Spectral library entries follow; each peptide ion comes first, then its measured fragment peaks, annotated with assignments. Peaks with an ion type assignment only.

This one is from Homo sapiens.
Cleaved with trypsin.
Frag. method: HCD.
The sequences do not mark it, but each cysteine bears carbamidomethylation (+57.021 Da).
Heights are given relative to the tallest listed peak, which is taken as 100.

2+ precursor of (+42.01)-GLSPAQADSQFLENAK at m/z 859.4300
<pre>
709.849:100.0 y(13)++
129.103:70.1 y(1)-H2O+
120.082:58.2 F immonium
1122.548:54.6 y(10)+
850.427:51.7 precursor-H2O++
147.113:48.3 y(1)+
332.193:45.5 y(3)+
936.475:42.6 y(8)+
218.150:37.8 y(2)+
1418.696:35.8 y(13)+
1144.538:33.8 b(11)+
1051.510:33.4 y(9)+
297.156:21.8 internal PAQ
1506.709:21.7 y(14)+ M+1
461.236:21.1 y(4)+
574.318:19.6 y(5)+
1505.717:19.4 y(14)+
201.123:18.8 y(2)-NH3+
1250.589:18.1 y(11)+
282.146:16.0 b(3)-H2O+
130.087:15.8 y(1)-NH3+
721.401:15.1 y(6)+
1500.714:14.6 b(14)+
315.167:14.1 y(3)-NH3+
578.288:12.0 b(6)-H2O+
</pre>
Estimated confidence: near certain, 99%

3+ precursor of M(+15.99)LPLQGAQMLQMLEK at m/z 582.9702
<pre>
233.132:100.0 a(2)+
761.423:83.8 y(6)+
656.344:77.0 b(6)+
892.464:68.9 y(7)+
648.340:64.7 y(5)+
101.072:56.1 Q immonium
520.281:48.4 y(4)+
339.203:45.1 internal PLQ
147.113:39.7 y(1)+
373.190:37.0 internal QML
104.053:35.0 M immonium
183.150:34.2 internal LP-CO
1003.498:31.1 y(8)-NH3+
261.127:30.6 b(2)+
389.240:30.2 y(3)+
631.313:29.7 y(5)-NH3+
855.440:27.8 b(8)+
276.156:26.5 y(2)+
129.103:25.6 y(1)-H2O+
727.382:24.9 b(7)+
1020.524:24.9 y(8)+
242.151:24.0 internal LQ
129.066:22.9 internal GA
258.145:22.9 y(2)-H2O+
471.265:22.8 b(4)+
211.145:22.7 internal LP
396.226:20.8 internal PLQG
501.760:20.5 y(8)-H2O++
130.087:20.2 y(1)-NH3+
630.330:18.7 y(5)-H2O+
217.138:18.6 internal ML-CO
595.320:17.9 internal PLQGAQ
599.323:15.6 b(5)+
1148.583:15.3 y(10)+
257.125:15.2 internal QGA
592.346:13.8 b(6)-CH4SO+
467.262:13.5 internal PLQGA
443.270:11.6 a(4)+
260.107:11.6 internal QM
986.480:10.8 b(9)+
358.181:10.7 b(3)+
200.103:9.8 internal AQ
639.318:9.6 b(6)-NH3+
502.268:9.5 y(4)-H2O+
245.133:9.3 internal ML
504.232:8.8 internal MLQM
628.349:8.0 a(6)+
744.399:7.8 y(6)-NH3+
232.112:7.3 internal QM-CO
663.383:7.3 b(7)-CH4SO+
</pre>
Estimated confidence: near certain, 99%